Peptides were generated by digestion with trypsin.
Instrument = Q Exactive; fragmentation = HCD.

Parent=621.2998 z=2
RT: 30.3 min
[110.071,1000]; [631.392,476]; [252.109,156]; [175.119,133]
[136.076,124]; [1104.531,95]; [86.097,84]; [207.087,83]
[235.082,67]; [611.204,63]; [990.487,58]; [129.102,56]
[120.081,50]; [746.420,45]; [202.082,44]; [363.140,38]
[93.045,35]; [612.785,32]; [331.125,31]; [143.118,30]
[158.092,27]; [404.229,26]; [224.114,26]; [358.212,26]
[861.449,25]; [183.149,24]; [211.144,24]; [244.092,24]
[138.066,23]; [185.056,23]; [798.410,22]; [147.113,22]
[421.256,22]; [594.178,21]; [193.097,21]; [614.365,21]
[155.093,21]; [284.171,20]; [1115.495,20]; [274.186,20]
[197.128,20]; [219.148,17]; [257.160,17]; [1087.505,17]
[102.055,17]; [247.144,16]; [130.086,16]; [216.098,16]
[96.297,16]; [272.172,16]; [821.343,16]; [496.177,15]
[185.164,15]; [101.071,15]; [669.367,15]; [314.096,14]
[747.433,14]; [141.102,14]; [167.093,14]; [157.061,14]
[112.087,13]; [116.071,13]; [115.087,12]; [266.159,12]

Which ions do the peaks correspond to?
y1 +R 175.119
y2 +V 274.186
y3 +F 421.256
y5 +PI 631.392
y6 +D 746.420
y7 +D 861.449
y8 +E 990.487
y9 +N 1104.531
b2 +HN 252.109
b4 +ED 496.177
b5 +D 611.204
b7 +PI 821.343
y1-17 158.092
y2-17 257.160
y3-17 404.229
y5-17 614.365
y9-17 1087.505
b2-17 235.082
b3-18 363.140
b5-17 594.178
a2 224.114
precursor-17^2+ 612.785
int PI-28 183.149
int PI 211.144
int NE-28 216.098
int FV-28 219.148
int NE 244.092
int FV 247.144
int PIF 358.212
imm(L/I) 86.097
imm(E) 102.055
imm(H) 110.071
imm(R-17) 112.087
imm(F) 120.081

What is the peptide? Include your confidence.
HNEDDPIFVR [0.99]

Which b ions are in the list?
b2, b4, b5 and b7.

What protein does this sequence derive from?
N-methyl-L-tryptophan oxidase (solA, P58523), residues 77 to 86.

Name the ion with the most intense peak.
At m/z 110.071: imm(H), corresponding to the immonium ion of histidine.

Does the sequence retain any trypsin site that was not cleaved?
None present.